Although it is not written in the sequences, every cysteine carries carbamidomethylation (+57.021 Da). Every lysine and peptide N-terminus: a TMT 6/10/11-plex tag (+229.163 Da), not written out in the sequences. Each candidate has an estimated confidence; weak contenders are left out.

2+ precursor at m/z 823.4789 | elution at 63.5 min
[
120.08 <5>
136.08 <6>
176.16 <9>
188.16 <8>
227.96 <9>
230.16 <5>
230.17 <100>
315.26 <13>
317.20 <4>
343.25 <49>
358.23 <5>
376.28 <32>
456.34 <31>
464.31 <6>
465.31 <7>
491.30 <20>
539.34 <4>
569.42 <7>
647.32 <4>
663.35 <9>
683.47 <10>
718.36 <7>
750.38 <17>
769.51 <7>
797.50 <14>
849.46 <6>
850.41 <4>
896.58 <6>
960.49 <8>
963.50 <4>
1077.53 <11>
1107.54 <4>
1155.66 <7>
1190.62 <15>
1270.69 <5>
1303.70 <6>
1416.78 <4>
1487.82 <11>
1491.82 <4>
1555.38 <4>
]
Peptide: LILNNVSGDDK - very strong, 99%
Mods: only the fixed ones; Error: -1.2 ppm; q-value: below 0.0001; Order not shown by the fragments: G8-D9
Assignments:
mz,ion
230.17,intact tag
343.25,b(1)
376.28,y(1)
456.34,b(2)
491.30,y(2)
750.38,y(5)
1190.62,y(9)
797.50,b(5)
315.26,a(1)
1077.53,y(8)
683.47,b(4)
663.35,y(4)
1155.66,b(9)
769.51,a(5)
569.42,b(3)
896.58,b(6)
849.46,y(6)
1303.70,y(10)
1270.69,b(10)
963.50,y(7)

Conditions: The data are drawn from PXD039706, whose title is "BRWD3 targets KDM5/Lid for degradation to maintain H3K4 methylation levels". The specimen is from Drosophila melanogaster. The study asks how the Cul4-DDB1 substrate receptor BRWD3 controls H3K4 methylation in Drosophila. Anti-HA immunoprecipitates from embryos expressing BRWD3-HA and from Oregon-R control embryos (three biological replicates each) were TMT-labelled, pooled and analysed together to find BRWD3 interactors. Experimental condition: material: embryos; time: 18-24 h after egg laying; extract: anti-HA immunoprecipitation; mixed conditions: BRWD3-HA IP and Oregon-R control IP, 3 replicates each. The digesting enzyme was trypsin. Data were collected with HCD fragmentation on Orbitrap Fusion.